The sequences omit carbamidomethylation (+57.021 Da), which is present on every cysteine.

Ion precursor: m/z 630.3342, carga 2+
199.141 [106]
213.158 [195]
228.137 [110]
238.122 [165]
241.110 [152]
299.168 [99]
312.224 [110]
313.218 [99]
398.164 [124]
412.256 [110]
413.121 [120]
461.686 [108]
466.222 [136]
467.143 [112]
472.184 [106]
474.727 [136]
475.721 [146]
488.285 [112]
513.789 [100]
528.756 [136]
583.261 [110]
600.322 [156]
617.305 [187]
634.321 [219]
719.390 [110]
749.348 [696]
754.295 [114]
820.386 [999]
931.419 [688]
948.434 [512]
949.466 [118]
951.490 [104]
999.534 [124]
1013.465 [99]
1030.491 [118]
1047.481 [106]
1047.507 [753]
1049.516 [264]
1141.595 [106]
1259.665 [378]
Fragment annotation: 634.32 (y5), 749.35 (y6), 820.39 (y7), 948.43 (y8), 474.73 (y8²⁺), 1047.51 (y9), 213.16 (b2), 312.22 (b3), 617.31 (y5-NH3), 931.42 (y8-NH3), 1030.49 (y9-NH3), 1259.67 (p), 199.14 (int(VV)), 299.17 (int(VQA))
Candidate: LVVQADQMDLK
Probability: 99%
Formula: C54H94N14O18S
Calculated mass: 1258.6591 Da
Cleavages seen: 5 of 10
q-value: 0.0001
Source protein: D-cysteine desulfhydrase (CCNA_02112, A0A0H3CB47)
Location: 173-183
Order taken from the database: L1-V2, Q7-K11

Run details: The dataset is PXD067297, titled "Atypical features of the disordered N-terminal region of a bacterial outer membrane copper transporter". The biological source of the sample is Caulobacter vibrioides NA1000. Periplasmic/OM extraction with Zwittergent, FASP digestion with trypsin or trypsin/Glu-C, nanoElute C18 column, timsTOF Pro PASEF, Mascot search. Experimental condition: strain: NA1000; medium: PYE. The digesting enzyme was trypsin. Spectra were acquired on timsTOF Pro.